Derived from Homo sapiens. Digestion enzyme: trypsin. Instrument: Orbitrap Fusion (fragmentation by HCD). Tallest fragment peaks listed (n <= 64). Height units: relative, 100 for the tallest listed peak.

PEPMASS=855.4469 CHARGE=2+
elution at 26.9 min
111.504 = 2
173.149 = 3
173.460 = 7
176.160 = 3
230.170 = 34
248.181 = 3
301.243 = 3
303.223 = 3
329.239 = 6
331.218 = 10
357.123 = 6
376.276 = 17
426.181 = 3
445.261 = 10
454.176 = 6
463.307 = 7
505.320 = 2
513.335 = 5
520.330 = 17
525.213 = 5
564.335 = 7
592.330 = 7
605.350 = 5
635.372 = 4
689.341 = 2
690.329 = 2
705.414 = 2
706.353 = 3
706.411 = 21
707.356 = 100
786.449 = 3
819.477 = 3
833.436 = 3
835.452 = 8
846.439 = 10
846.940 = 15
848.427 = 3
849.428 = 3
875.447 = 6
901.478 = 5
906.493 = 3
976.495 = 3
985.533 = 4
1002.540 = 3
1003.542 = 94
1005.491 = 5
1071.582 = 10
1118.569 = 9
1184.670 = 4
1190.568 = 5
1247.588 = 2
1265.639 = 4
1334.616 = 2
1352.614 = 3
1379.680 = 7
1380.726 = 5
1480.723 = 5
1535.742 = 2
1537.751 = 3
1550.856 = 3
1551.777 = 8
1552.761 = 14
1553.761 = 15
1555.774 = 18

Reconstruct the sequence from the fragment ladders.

The uncharged mass of the precursor at m/z 855.4469 (2+) is 1708.879 Da.

y ladder, read from the C-terminal end, beginning with water plus a proton (19.018):
y1 376.276: +357.258 = K(+229.16)
y2 463.307: +87.031 = S
y3 520.330: +57.023 = G
y4 706.411: +186.081 = W
y5 835.452: +129.041 = E
y6 906.493: +71.041 = A
y7 1003.542: +97.049 = P
y8 1118.569: +115.027 = D
y9 1265.639: +147.070 = F
y10 1379.680: +114.041 = N
Interval from the last y ion to the full peptide (MH+): 330.21 = T with the terminal +229.16

b series (read from the N-terminus; start 1.007, a proton):
b1 331.218: +330.211 = T with the terminal +229.16
b2 445.261: +114.043 = N
b3 592.330: +147.069 = F
b4 707.356: +115.026 = D
b6 875.447: +168.091 = a gap that could be A + P
b8 1190.568: +315.121 = a gap that could be E + W
b9 1247.588: +57.020 = G
b10 1334.616: +87.028 = S
Gap between the last b ion and the whole peptide (MH+, less water): 357.26 = K(+229.16)

Matched to [+229.1629]-TNFDPAEWGSK[+229.1629], 1708.883 Da calc.

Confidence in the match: firm, 99%
Ion assignments:
376.276,y1
463.307,y2
520.330,y3
706.411,y4
835.452,y5
906.493,y6
1003.542,y7
1118.569,y8
1265.639,y9
1379.680,y10
331.218,b1
445.261,b2
592.330,b3
707.356,b4
875.447,b6
1190.568,b8
1247.588,b9
1334.616,b10
985.533,y7-H2O
689.341,b4-H2O
690.329,b4-NH3
303.223,a1
564.335,a3
846.439,precursor-H2O(2+)
846.940,precursor-NH3(2+)
230.170,whole tag